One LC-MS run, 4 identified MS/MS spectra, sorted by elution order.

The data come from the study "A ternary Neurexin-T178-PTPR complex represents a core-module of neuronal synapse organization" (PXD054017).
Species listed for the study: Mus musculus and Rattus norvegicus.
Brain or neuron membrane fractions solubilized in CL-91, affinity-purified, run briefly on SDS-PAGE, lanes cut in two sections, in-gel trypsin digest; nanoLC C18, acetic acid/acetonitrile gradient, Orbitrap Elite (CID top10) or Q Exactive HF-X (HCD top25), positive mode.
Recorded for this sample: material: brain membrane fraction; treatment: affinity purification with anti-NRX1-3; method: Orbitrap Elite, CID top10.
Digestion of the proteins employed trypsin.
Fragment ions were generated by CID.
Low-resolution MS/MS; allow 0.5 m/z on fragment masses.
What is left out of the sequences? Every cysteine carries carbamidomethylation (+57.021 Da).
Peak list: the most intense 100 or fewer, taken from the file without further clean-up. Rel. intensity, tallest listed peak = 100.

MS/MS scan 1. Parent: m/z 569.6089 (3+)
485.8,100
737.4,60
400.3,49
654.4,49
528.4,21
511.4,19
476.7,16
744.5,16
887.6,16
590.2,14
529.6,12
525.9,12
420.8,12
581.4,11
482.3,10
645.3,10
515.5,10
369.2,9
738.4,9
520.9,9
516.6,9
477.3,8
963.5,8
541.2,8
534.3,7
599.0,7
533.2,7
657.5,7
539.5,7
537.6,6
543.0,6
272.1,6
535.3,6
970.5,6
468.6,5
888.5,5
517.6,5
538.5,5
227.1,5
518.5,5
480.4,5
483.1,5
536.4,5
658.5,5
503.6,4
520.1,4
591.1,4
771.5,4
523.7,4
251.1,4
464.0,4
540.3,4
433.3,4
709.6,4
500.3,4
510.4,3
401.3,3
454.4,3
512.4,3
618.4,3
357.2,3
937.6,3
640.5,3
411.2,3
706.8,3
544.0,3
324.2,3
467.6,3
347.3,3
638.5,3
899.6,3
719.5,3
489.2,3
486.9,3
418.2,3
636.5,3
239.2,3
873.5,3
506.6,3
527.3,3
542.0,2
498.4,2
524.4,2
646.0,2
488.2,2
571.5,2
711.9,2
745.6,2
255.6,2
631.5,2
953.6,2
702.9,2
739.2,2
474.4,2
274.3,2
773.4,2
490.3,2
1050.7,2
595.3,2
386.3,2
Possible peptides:
- AGRPEPEPESEQPAGR (confident, 99%)
Molecular formula: C70H111N23O27
Bond coverage: 8 of 15
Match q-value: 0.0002
Measured neutral mass: 1705.805 Da
Peaks accounted for: b7^2 = 369.2 | y4 = 400.3 | y4 isotope = 401.3 | b9^2 = 482.3 | y9^2 = 485.8 | b5 = 511.4 | b5 isotope = 512.4 | b10^2 = 525.9 | y5 = 528.4 | b11-H2O^2 = 581.4 | b12-H2O^2 = 645.3 | b12^2 = 654.4 | y13^2 = 711.9 | b7 = 737.4 | y7 = 744.5 | y7 isotope = 745.6 | y8 = 873.5 | b9 = 963.5 | y9 = 970.5

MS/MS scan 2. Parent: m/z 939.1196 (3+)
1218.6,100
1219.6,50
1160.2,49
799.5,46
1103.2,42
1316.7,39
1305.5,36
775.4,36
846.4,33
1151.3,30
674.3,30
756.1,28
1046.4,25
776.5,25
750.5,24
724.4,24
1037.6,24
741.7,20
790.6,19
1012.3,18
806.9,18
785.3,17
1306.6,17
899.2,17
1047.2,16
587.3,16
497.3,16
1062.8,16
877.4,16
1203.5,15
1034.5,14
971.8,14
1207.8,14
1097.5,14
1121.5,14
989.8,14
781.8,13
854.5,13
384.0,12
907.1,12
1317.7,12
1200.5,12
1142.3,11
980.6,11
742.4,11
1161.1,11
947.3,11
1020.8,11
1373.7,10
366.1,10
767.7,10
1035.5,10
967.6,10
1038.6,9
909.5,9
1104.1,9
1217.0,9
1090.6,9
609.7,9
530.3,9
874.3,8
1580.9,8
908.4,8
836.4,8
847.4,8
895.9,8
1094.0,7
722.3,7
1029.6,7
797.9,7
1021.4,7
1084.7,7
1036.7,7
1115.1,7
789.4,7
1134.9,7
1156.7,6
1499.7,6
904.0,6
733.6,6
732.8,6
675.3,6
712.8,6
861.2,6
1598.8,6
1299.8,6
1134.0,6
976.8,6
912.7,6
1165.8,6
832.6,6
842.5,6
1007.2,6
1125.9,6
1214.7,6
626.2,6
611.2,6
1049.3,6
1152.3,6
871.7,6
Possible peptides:
- (-17.03)-QGSQLNLNDHLLGHSPSSTATSGPGGGSR (confident, 99%)
Molecular formula: C115H183N39O44
Bond coverage: 19 of 28
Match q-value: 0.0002
Measured neutral mass: 2814.337 Da
Peaks accounted for: b4-H2O = 366.1 | b4 = 384.0 | b5 = 497.3 | y6 = 530.3 | y7 = 587.3 | y14^2 = 609.7 | b6 = 611.2 | y8 = 674.3 | y8 isotope = 675.3 | b7 = 724.4 | y17^2 = 750.5 | b14^2 = 756.1 | y9 = 775.4 | b15-H2O^2 = 790.6 | y18-H2O^2 = 797.9 | b15^2 = 799.5 | y18^2 = 806.9 | y10 = 846.4 | y10 isotope = 847.4 | y19-H2O^2 or y26^3 = 854.5 | y11 = 947.3 | y21-H2O^2 = 980.6 | y21^2 = 989.8 | b20^2 = 1020.8 | y12 = 1034.5 | y12 isotope = 1035.5 | y22-H2O^2 = 1037.6 | y22^2 = 1046.4 | b10 = 1090.6 | y23^2 = 1103.2 | b22^2 = 1115.1 | y13 = 1121.5 | y24^2 = 1160.2 | y14-H2O = 1200.5 | b11 = 1203.5 | y25-H2O^2 = 1207.8 | y25^2 = 1217.0 | y14 = 1218.6 | y14 isotope = 1219.6 | y15 = 1305.5 | y15 isotope = 1306.6 | b12 = 1316.7 | b12 isotope = 1317.7 | b13 = 1373.7 | y17 = 1499.7

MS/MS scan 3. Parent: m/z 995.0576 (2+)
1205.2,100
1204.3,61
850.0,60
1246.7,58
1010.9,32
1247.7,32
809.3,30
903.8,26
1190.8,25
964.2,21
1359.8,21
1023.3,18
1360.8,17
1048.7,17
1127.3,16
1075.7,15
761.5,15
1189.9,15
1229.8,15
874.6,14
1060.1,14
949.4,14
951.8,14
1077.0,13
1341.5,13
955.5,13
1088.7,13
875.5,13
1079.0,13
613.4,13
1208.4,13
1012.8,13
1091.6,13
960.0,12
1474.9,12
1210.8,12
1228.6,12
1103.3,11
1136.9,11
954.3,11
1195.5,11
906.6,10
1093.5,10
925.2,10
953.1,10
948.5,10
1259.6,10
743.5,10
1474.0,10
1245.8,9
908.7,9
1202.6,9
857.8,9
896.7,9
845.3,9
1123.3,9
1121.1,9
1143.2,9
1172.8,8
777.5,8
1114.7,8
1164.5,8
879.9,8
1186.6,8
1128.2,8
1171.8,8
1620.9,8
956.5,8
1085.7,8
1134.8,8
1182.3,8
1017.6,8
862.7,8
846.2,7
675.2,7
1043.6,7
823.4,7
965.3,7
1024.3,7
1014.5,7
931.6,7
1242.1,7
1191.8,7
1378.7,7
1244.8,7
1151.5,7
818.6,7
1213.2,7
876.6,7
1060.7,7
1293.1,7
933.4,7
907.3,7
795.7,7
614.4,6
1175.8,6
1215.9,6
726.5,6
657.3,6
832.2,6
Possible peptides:
- IGVVFNIGTVDISIKEER (probable, 90%)
Molecular formula: C89H149N23O28
Bond coverage: 6 of 17
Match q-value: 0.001
Measured neutral mass: 1988.101 Da
Peaks accounted for: b6-NH3 = 613.4 | b6-NH3 isotope = 614.4 | b7-NH3 = 726.5 | b7 = 743.5 | y6 = 761.5 | y7 = 874.6 | y9 = 1088.7 | y10-H2O = 1171.8 | b12-H2O = 1210.8 | y11 = 1246.7 | y11 isotope = 1247.7 | y12 = 1359.8 | y12 isotope = 1360.8 | y14 = 1620.9

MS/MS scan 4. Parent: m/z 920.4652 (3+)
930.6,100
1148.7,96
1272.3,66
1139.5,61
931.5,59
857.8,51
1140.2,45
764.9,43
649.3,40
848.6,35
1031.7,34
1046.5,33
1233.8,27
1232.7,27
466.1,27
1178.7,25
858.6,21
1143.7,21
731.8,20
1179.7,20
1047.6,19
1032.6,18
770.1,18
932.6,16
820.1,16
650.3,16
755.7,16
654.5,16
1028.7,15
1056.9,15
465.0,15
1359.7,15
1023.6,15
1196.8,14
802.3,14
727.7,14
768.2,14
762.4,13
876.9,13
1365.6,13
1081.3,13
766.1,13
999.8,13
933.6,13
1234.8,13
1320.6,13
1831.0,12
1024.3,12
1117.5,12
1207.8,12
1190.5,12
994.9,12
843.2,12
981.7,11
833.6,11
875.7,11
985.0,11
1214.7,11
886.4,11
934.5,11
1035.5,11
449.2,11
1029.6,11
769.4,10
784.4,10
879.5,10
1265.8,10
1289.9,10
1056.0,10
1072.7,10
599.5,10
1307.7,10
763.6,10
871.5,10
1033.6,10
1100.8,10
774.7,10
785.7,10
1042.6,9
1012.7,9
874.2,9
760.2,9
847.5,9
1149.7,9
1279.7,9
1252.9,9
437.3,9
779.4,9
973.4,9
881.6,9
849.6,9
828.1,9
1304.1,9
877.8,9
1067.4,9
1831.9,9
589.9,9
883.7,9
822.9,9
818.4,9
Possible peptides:
- TSYLPEEILWGYEFTPAISLSASGK (confident, 99%)
Molecular formula: C129H191N27O40
Bond coverage: 10 of 24
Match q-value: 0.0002
Measured neutral mass: 2758.374 Da
Peaks accounted for: a4 = 437.3 | y5 = 449.2 | y10^2 = 466.1 | y12^2 = 589.9 | y7 = 649.3 | y7 isotope = 650.3 | y13^2 = 654.5 | y8 = 762.4 | y15^2 = 764.9 | y9 = 833.6 | y16-H2O^2 = 848.6 | y16^2 = 857.8 | y10 = 930.6 | y10 isotope = 931.5 | b17^2 = 999.8 | y11 = 1031.7 | y11 isotope = 1032.6 | b9 = 1046.5 | b9 isotope = 1047.6 | b18^2 = 1056.0 | y12 = 1178.7 | y12 isotope = 1179.7 | b10 = 1232.7 | y13 = 1307.7